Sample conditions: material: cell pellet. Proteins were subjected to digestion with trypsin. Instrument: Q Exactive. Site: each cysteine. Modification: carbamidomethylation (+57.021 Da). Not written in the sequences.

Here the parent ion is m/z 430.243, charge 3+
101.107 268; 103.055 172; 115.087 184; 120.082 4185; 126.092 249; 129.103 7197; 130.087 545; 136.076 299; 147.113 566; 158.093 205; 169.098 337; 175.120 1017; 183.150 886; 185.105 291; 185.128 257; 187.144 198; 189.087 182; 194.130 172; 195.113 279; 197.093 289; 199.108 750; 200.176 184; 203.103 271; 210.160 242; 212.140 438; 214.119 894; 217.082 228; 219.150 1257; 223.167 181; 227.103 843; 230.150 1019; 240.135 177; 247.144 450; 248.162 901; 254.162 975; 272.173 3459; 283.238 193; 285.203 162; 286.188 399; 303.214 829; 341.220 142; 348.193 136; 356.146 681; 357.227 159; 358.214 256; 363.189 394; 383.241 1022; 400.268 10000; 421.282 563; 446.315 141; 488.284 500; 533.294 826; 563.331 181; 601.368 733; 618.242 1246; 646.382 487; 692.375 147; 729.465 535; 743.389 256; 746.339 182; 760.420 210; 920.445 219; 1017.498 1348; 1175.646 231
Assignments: 101.11 immonium K; 158.09 y1-NH3; 175.12 y1; 187.14 a2; 488.28 y4; 601.37 y5; 729.47 y6; 1175.65 y10
Interpretation: ITDTEKIEALR - 0.90
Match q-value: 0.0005 | Order not shown by the fragments: T2-E5, E8-L10